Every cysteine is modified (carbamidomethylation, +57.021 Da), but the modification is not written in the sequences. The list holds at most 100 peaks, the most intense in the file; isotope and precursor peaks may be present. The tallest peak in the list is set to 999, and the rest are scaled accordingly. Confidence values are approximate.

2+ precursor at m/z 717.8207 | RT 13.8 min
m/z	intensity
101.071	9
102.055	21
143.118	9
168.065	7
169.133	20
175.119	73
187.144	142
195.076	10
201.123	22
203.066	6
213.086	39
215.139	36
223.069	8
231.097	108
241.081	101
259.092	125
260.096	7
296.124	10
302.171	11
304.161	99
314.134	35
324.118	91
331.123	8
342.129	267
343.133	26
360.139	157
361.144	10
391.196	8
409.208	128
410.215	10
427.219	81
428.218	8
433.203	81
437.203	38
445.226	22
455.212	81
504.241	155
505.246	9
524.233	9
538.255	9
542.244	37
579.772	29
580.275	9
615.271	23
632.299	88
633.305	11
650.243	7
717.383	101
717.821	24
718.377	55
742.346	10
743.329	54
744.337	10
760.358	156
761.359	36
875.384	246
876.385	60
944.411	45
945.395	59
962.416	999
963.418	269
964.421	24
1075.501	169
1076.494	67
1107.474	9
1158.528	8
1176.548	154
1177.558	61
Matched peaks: 101.071 is imm Q | 102.055 is a(1) | 175.119 is y(1) | 187.144 is int(TI-CO) | 201.123 is int(IS) | 203.066 is int(SD) | 215.139 is int(TI) | 231.097 is a(2) | 241.081 is b(2)-H2O | 259.092 is b(2) | 260.096 is b(2) iso1 | 302.171 is int(TIS) | 304.161 is y(2) | 331.123 is int(SDQ) | 342.129 is b(3)-H2O | 343.133 is b(3)-H2O iso1 | 360.139 is b(3) | 361.144 is b(3) iso1 | 433.203 is y(3) | 455.212 is b(4)-H2O | 504.241 is y(4) | 505.246 is y(4) iso1 | 538.255 is y(9)(2+) | 542.244 is b(5)-H2O | 579.772 is y(10)-H2O(2+) | 580.275 is y(10)-H2O(2+) iso1 | 615.271 is y(5)-NH3 | 632.299 is y(5) | 633.305 is y(5) iso1 | 717.821 is p(2+) | 742.346 is y(6)-H2O | 743.329 is y(6)-NH3 | 744.337 is y(6)-NH3 iso1 | 760.358 is y(6) | 761.359 is y(6) iso1 | 875.384 is y(7) | 876.385 is y(7) iso1 | 944.411 is y(8)-H2O | 945.395 is y(8)-NH3 | 962.416 is y(8) | 963.418 is y(8) iso1 | 964.421 is y(8) iso2 | 1075.501 is y(9) | 1158.528 is y(10)-H2O | 1176.548 is y(10) | 1177.558 is y(10) iso1
Peptide: EETISDQQAEER (prob. 99%)
Chemical formula: C56H91N17O27; Theoretical neutral mass: 1433.6270 Da; Cleavages seen: 10 of 11; Source protein: PHD-type domain-containing protein (NEZAVI_LOCUS13360, A0A9P0MVH7); Organism: Nezara viridula; Order not fixed by the main ion series: none

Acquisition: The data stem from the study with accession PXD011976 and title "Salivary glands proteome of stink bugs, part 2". The biological source of the sample is Nezara viridula. Salivary glands from four mature females dissected, crushed and sonicated in extraction buffer; reduced, alkylated, cleaned up with a 2D Clean-Up Kit, digested in solution with trypsin; LC-MS/MS on Q Exactive Plus, positive ion mode. Recorded for this sample: material: salivary glands; sex and stage: mature female; extract: soluble protein extract, trypsin digest. Proteins were cut into peptides with trypsin. Source instrument: Q Exactive Plus.